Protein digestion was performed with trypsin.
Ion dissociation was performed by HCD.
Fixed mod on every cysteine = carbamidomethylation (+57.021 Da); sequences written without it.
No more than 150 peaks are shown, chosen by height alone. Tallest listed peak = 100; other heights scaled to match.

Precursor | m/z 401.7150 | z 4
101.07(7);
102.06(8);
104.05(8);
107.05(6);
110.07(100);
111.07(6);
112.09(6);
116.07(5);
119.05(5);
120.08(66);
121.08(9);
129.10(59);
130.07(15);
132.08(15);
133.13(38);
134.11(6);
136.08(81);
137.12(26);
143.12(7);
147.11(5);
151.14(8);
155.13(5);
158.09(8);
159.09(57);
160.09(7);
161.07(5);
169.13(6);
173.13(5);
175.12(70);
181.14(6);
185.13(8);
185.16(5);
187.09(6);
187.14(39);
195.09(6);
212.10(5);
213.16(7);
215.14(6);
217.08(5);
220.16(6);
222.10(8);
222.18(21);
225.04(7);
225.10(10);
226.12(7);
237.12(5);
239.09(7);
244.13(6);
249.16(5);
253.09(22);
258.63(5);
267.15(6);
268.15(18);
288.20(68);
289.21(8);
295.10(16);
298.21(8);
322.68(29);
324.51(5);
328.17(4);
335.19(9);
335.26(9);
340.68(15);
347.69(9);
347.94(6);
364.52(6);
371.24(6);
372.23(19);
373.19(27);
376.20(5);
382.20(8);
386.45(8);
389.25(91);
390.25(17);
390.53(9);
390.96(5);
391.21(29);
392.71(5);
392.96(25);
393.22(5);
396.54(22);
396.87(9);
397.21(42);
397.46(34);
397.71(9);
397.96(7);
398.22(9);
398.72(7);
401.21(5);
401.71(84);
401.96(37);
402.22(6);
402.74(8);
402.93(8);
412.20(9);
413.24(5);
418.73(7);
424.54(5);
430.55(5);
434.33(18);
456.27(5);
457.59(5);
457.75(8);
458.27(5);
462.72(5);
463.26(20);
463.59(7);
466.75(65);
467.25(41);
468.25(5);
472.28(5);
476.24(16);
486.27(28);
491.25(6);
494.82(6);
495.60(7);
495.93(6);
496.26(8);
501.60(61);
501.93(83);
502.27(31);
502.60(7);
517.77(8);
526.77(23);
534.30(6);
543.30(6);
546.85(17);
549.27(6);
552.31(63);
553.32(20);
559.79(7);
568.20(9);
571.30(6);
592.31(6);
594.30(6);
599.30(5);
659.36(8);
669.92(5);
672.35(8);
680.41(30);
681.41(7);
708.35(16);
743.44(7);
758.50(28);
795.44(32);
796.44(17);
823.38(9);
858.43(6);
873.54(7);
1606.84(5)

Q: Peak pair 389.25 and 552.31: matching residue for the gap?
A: With a residue mass of 163.06, tyrosine (Y) matches the gap of 163.06.

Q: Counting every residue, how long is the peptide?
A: 12 residues long.

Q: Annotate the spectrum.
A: 175.12 (y1), 288.20 (y2), 389.25 (y3), 552.31 (y4), 680.41 (y5), 795.44 (y6), 398.22 (y6(2+)), 466.75 (y7(2+)), 559.79 (y8(2+)), 463.26 (y10(3+)), 347.69 (y10(4+)), 501.60 (y11(3+)), 217.08 (b2), 373.19 (b3), 486.27 (b4), 672.35 (b5), 462.72 (b7(2+)), 526.77 (b8(2+)), 158.09 (y1-NH3), 371.24 (y3-H2O), 457.75 (y7-H2O(2+)), 468.25 (b4-H2O), 517.77 (b8-H2O(2+)), 599.30 (b9-H2O(2+)), 397.21 (parent-H2O(4+)), 397.46 (parent-NH3(4+)), 401.71 (parent(4+)), 187.14 (TL-CO internal), 215.14 (TL internal), 225.10 (HD-CO internal), 244.13 (DK internal), 253.09 (HD internal), 456.27 (RLW internal), 571.30 (DRLW internal), 110.07 (immonium H), 112.09 (immonium R-NH3), 136.08 (immonium Y), 159.09 (immonium W), 111.07 (immonium H 13C), 160.09 (immonium W 13C), 289.21 (y2 13C), 347.94 (y10(4+) 13C), 390.25 (y3 13C), 397.71 (parent-NH3(4+) 13C), 397.96 (parent-NH3(4+) 13C2), 398.72 (y6(2+) 13C), 401.96 (parent(4+) 13C), 402.22 (parent(4+) 13C2), 463.59 (y10(3+) 13C), 467.25 (y7(2+) 13C), 501.93 (y11(3+) 13C), 502.27 (y11(3+) 13C2), 502.60 (y11(3+) 13C3), 553.32 (y4 13C), 681.41 (y5 13C), 796.44 (y6 13C)

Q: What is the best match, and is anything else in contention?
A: TDRLWHDKYTLR - firm